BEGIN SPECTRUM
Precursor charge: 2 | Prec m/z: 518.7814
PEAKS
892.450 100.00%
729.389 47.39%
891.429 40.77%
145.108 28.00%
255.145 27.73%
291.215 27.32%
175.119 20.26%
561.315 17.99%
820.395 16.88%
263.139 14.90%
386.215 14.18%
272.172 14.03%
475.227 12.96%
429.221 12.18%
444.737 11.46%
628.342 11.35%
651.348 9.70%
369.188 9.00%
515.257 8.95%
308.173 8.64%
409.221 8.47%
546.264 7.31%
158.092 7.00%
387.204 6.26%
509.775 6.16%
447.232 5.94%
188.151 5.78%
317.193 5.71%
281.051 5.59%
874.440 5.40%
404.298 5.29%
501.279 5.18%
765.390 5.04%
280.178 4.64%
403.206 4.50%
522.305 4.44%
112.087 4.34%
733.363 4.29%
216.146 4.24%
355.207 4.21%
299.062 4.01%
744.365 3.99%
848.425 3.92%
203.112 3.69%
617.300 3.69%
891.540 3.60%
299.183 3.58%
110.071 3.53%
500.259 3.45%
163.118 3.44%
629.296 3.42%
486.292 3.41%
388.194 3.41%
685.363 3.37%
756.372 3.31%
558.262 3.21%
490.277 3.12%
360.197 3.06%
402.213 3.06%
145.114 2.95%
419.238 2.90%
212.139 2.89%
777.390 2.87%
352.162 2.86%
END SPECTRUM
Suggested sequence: (itraq4)-YTIENPR - 0.99
Elemental formula: C43[13C]3H73N12[15N]O14
Calculated mass: 1035.5471 Da
Explained intensity: 37%
Bonds covered: 6 of 6
Organism: Mus musculus
Neutral mass: 1035.548 Da
Residues the ladder does not order: none
Marked peaks: 729.389 = y6, 145.108 = intact tag, 255.145 = y2-NH3, 175.119 = y1, 386.215 = y3, 272.172 = y2, 628.342 = y5, 651.348 = b4, 369.188 = y3-NH3, 515.257 = y4, 308.173 = b1, 409.221 = b2, 158.092 = y1-NH3, 509.775 = p-H2O 2+, 765.390 = b5, 280.178 = a1, 522.305 = b3, 112.087 = immonium R-NH3

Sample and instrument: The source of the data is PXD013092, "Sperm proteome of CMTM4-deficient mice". Species sampled: Mus musculus. Conditions of this sample: material: sperm; itraq mix: Cmtm4 knockout and wild type. The sample was digested using trypsin. The data come from Q Exactive.